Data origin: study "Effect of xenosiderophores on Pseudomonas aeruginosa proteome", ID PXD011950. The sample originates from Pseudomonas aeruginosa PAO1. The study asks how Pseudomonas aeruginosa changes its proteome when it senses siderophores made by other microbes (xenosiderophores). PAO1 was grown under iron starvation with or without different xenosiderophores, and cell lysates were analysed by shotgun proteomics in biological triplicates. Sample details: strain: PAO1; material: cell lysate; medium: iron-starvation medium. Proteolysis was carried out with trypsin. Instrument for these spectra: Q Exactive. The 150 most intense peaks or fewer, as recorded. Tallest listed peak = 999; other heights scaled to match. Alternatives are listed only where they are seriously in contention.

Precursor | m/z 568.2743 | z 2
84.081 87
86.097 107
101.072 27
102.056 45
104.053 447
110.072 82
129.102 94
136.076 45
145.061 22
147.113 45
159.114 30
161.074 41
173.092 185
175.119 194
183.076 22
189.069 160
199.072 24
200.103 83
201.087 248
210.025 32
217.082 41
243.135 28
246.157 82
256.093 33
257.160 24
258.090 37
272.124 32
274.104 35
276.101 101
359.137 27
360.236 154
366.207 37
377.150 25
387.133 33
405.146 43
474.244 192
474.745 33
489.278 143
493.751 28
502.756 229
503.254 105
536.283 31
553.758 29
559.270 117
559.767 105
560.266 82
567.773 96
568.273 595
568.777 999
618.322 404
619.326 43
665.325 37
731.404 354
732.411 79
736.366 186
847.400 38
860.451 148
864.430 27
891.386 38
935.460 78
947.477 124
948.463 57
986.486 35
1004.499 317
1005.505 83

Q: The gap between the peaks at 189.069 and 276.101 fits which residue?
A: For a gap of 87.032, the match is serine (S), with residue mass 87.032.

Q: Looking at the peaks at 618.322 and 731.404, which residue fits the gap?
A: The separation is 113.082, consistent with leucine or isoleucine (L/I) at residue mass 113.084.

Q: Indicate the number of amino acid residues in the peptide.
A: Length: 10 residues.

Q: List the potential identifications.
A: MGSELEEGKR 99%

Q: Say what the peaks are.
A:
175.119: y1
360.236: y3
489.278: y4
618.322: y5
731.404: y6
366.207: y6^2+
860.451: y7
947.477: y8
474.244: y8^2+
1004.499: y9
502.756: y9^2+
189.069: b2
276.101: b3
405.146: b4
986.486: y9-18
493.751: y9-18^2+
258.090: b3-18
387.133: b4-18
161.074: a2
377.150: a4
559.270: parent-18^2+
568.273: parent^2+
145.061: int. GS
199.072: int. SE-18
217.082: int. SE
243.135: int. EL
256.093: int. GSE-18
274.104: int. GSE
84.081: immonium K-17
86.097: immonium L/I
102.056: immonium E
104.053: immonium M
474.745: y8^2+ M+1
503.254: y9^2+ M+1
559.767: parent-18^2+ M+1
560.266: parent-18^2+ M+2
619.326: y5 M+1
732.411: y6 M+1
1005.505: y9 M+1